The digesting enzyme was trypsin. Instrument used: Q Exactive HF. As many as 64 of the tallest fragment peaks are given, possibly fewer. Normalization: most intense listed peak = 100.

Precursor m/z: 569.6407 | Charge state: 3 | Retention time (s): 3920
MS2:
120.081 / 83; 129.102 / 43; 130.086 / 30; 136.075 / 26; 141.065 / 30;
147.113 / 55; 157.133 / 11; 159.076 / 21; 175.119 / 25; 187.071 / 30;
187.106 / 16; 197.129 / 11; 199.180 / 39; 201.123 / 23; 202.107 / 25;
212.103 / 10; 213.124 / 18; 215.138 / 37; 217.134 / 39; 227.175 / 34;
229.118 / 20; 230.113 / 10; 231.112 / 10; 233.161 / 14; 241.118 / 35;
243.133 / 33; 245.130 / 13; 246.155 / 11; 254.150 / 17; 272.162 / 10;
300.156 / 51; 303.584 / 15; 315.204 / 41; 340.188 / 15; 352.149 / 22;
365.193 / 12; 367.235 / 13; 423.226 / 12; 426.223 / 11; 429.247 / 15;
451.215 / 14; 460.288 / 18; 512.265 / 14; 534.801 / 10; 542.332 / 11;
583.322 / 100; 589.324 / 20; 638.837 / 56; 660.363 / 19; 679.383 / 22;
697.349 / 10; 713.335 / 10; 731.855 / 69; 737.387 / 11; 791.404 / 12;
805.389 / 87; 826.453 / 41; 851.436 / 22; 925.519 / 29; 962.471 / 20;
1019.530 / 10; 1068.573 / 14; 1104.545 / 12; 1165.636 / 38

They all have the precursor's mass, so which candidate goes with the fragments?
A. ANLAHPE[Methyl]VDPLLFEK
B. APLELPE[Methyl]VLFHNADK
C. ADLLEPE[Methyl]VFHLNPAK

C - ADLLEPE[Methyl]VFHLNPAK. b and y ions matched to peaks: 2 for A, 1 for B and 13 for C.

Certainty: 0.90
Matched peaks: imm F at 120.081, y1-H2O at 129.102, y1-NH3 at 130.086, y1 at 147.113, a2 at 159.076, b2 at 187.071, internal-LL-CO at 199.180, y2-NH3 at 201.123, internal-NP at 212.103, internal-PE[Methyl]-CO at 213.124, internal-LE-CO at 215.138, internal-LL at 227.175, internal-DL at 229.118, internal-PE[Methyl] at 241.118, internal-LE at 243.133, a3 at 272.162, b3 at 300.156, y3 at 315.204, internal-LEP at 340.188, internal-HLN at 365.193, y4 at 429.247, internal-FHLN at 512.265, y9^2+ at 534.801, y5 at 542.332, y10^2+ at 583.322, y11-H2O^2+ at 638.837, y6 at 679.383, y7 at 826.453, y8 at 925.519, y9 at 1068.573, y10 at 1165.636